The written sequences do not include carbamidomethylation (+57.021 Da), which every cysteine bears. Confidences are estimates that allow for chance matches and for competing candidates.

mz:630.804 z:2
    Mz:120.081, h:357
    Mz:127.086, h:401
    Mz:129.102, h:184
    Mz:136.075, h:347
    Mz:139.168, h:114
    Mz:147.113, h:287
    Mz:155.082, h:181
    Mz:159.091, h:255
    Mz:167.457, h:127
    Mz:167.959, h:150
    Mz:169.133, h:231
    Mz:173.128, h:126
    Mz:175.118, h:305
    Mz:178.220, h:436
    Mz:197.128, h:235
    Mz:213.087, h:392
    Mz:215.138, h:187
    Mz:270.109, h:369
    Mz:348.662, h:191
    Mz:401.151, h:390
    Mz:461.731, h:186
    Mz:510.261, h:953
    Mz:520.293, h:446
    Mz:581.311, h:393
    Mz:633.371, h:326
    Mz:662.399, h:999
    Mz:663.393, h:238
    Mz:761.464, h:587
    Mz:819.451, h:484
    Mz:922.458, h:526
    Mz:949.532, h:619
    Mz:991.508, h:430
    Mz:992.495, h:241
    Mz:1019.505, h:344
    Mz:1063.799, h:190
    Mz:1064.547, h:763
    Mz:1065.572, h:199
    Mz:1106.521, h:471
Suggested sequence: GPDGDWLTMLR [99%]
Modified residues: none; Formula: C55H85N15O17S; Share of listed intensity explained: 27%; Bonds covered: 6 of 10; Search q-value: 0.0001; Taxon: Homo sapiens
Peak identities: {"a2": 127.086, "b2": 155.082, "Imm-W": 159.091, "y1": 175.118, "b3": 270.109, "y4": 520.293, "y5": 633.371, "y6": 819.451, "y8": 991.508, "y9": 1106.521}
Looks chimeric with: VPDGMVGFIIGR (2+, m/z 630.84): b2 197.128, y6 662.399, y7 761.464, y9 949.532, y10 1064.547

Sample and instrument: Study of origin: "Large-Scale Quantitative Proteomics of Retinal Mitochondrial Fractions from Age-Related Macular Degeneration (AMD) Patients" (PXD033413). Sample organism: Homo sapiens. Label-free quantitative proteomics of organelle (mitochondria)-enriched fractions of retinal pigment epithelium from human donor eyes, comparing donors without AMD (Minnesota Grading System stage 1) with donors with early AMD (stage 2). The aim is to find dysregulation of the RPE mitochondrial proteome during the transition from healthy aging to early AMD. Sample details: material: retinal pigment epithelium, organelle-enriched fraction; clinical group: early AMD (Minnesota Grading System stage 2). Digestion enzyme: trypsin. Acquisition instrument: Orbitrap Fusion Lumos.